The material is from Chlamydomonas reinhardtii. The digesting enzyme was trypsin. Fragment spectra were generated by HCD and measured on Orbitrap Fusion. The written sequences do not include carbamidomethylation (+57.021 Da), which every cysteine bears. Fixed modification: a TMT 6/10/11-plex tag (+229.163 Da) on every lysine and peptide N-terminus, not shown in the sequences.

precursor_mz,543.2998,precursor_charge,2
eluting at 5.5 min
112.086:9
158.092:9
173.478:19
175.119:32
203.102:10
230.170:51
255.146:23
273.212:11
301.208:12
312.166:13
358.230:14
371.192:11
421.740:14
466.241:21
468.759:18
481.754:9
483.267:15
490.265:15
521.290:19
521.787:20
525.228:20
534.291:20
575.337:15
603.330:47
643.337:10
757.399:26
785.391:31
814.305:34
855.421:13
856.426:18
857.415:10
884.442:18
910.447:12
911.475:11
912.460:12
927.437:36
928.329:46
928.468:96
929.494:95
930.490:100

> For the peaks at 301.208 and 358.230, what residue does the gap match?
Between the peaks lies a gap of 57.022, matching glycine (G), for which the residue mass is 57.021.

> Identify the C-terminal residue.
Arginine, R.

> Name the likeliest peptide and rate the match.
{"AGSGTPGPGR": 0.99}

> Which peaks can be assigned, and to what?
175.119: y1; 483.267: y5; 785.391: y9; 301.208: b1; 358.230: b2; 603.330: b5; 757.399: b7; 911.475: b9; 158.092: y1-17; 312.166: y3-17; 466.241: y5-17; 273.212: a1; 575.337: a5; 534.291: p-18(2+); 112.086: Imm-R-17; 230.170: cleaved tag

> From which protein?
Protein ROOT HAIR DEFECTIVE 3 homolog (CHLRE_10g439600v5, A0A2K3DAF4), residues 839 to 848.

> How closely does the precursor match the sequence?
The computed m/z is 543.2987; the error is therefore +2.1 ppm.